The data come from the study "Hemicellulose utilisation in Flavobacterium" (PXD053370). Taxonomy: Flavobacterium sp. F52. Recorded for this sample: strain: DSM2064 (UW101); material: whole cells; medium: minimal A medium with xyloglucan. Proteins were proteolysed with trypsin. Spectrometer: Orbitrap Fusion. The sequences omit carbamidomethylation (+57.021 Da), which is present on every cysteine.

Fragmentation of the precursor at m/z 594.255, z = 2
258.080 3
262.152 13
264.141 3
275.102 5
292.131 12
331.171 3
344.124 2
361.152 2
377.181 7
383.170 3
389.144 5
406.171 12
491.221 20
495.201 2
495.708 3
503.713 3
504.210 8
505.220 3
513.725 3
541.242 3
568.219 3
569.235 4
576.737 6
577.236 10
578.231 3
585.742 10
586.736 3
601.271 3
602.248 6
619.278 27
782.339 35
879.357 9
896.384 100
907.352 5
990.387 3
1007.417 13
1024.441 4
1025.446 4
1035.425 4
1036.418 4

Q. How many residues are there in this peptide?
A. It has 9 residues.

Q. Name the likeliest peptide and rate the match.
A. YQNYQNDSR (confidence 99%)

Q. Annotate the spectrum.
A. 262.152 y2 +SR | 377.181 y3 +D | 491.221 y4 +N | 619.278 y5 +Q | 782.339 y6 +Y | 896.384 y7 +N | 1024.441 y8 +Q | 292.131 b2 +YQ | 406.171 b3 +N | 569.235 b4 +Y | 601.271 y5-H2O | 602.248 y5-NH3 | 879.357 y7-NH3 | 1007.417 y8-NH3 | 504.210 y8-NH3++ | 275.102 b2-NH3 | 389.144 b3-NH3 | 541.242 a4 | 585.742 parent-NH3++ | 1025.446 y8 isotope